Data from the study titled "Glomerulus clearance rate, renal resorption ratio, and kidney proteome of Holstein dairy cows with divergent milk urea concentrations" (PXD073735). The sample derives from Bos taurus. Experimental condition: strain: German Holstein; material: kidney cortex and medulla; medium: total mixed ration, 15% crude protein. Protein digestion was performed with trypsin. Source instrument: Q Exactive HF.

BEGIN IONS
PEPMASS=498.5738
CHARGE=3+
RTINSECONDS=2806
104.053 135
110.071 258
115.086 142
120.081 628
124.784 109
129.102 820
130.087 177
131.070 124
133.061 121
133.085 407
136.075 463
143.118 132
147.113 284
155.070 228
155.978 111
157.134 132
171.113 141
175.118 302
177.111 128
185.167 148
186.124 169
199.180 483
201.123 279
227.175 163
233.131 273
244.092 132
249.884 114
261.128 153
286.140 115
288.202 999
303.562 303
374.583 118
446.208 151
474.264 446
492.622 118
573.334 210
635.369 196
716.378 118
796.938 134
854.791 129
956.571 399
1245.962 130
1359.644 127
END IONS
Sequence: M[Oxidation]LGQMTDQVADLR (98%)
Elemental formula: C60H104N18O22S2 | Calculated mass: 1492.7014 Da | Error: -1.2 ppm | Cleavages seen: 6 of 12 | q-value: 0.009 | From protein: Vinculin (VCL, A0ABI0NNT6) | Precursor neutral mass: 1492.700 Da | Order taken from the database: M1-L2, G3-Q4, M5-Q8, A10-D11
Labelled peaks: 104.053 = imm. M, 175.118 = y1, 233.131 = a2, 261.128 = b2, 286.140 = int. VAD, 288.202 = y2, 446.208 = b4, 474.264 = y4, 573.334 = y5